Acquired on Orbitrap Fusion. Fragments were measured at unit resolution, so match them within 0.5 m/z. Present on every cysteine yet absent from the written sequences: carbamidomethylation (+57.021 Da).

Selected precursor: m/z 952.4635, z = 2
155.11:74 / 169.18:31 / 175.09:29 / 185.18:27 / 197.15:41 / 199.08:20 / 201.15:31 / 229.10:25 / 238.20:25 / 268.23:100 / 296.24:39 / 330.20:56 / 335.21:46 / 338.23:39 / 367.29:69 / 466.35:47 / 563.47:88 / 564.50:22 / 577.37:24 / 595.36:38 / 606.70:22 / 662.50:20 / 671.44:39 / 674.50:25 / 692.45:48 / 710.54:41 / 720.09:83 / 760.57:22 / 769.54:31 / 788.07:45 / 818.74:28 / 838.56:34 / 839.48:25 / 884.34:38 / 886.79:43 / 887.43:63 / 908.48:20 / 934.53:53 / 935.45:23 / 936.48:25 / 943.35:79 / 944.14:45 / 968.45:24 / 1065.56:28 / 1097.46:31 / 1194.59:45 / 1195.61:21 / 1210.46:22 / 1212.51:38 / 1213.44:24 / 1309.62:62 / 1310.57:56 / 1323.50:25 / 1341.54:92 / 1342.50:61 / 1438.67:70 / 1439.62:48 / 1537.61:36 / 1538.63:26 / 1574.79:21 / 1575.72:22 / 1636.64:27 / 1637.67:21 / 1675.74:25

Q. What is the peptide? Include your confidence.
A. MPTK(+8.01)EDEEEDEPVVIK(+8.01)
Assignment confidence: 0.99

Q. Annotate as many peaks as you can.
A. 155.11: y1 | 201.15: a2 | 229.10: b2 | 268.23: y2 | 330.20: b3 | 367.29: y3 | 466.35: y4 | 563.47: y5 | 564.50: y5 13C | 577.37: b5-H2O | 595.36: b5 | 606.70: b10(2+) | 671.44: b11(2+) | 674.50: y6-H2O | 692.45: y6 | 720.09: y12(2+) or b12(2+) | 769.54: b13(2+) | 788.07: y13(2+) | 838.56: y14(2+) | 887.43: y15(2+) | 936.48: y8 | 943.35: prec-H2O(2+) | 968.45: b8 | 1065.56: y9 | 1097.46: b9 | 1194.59: y10 | 1195.61: y10 13C | 1212.51: b10 | 1213.44: b10 13C | 1309.62: y11 | 1310.57: y11 13C | 1323.50: b11-H2O | 1341.54: b11 | 1342.50: b11 13C | 1438.67: y12 | 1439.62: y12 13C | 1537.61: b13 | 1538.63: b13 13C | 1574.79: y13 | 1575.72: y13 13C | 1636.64: b14 | 1637.67: b14 13C | 1675.74: y14

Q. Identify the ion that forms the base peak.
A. Peak m/z 268.23 -> y2: the last 2 residues (IK), charge 1+.

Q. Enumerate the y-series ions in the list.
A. y1, y2, y3, y4, y5, y6, y8, y9, y10, y11, y12, y13, y14 and y15.

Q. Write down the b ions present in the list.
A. b2, b3, b5, b8, b9, b10, b11, b13 and b14.

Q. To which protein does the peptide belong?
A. Targeting protein for Xklp2 (TPX2, Q9ULW0), residues 497 to 512.